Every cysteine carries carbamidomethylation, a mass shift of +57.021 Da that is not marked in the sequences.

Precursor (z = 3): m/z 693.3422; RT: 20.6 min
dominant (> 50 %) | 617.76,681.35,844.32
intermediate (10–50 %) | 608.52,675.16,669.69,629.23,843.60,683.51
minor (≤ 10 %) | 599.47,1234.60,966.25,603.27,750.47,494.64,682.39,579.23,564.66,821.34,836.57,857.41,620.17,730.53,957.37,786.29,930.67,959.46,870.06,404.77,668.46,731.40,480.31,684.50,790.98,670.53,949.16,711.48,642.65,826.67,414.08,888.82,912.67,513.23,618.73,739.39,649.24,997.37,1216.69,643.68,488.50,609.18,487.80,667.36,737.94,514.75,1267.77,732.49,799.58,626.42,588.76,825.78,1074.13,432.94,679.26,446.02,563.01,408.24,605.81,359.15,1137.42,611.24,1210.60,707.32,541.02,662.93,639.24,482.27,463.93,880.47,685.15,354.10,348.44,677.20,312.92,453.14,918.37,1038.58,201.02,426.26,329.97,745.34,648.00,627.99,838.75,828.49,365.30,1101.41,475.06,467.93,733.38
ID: SDEKSPTVPSTQNQVDFAK [0.99]
Modified residues: none
Elemental formula: C88H140N24O34
Theoretical neutral mass: 2076.9964 Da
Mass error: +4.0 ppm
Explained intensity: 32%
Cleavages seen: 8 of 18
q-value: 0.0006
Protein: Peptidase T (pepT, A0A2T5ILM0)
Residues: 19-37
Organism: Trichococcus patagoniensis
Precursor neutral mass: 2077.005 Da
Stretches of unproven order: S1-T7, S10-Q12, D16-A18
Fragment matches: 480.31 is y_4; 579.23 is y_5; 617.76 is y_11^2+; 629.23 is b_12^2+; 667.36 is y_12^2+; 707.32 is y_6; 745.34 is b_7; 821.34 is y_7; 844.32 is b_8; 966.25 is b_18^2+; 1137.42 is y_10; 1234.60 is y_11

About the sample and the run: Source species: Trichococcus patagoniensis. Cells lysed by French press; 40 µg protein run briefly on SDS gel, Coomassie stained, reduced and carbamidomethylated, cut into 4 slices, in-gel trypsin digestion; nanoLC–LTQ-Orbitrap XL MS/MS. Experimental condition: strain: DSM 18806T; material: cells; treatment: growth at 0 °C; extract: French press lysate, in-gel tryptic digest; fraction: gel slice c. Proteolysis: trypsin. The peptide ions were fragmented by CID. Fragments were measured at unit resolution, so match them within 0.5 m/z.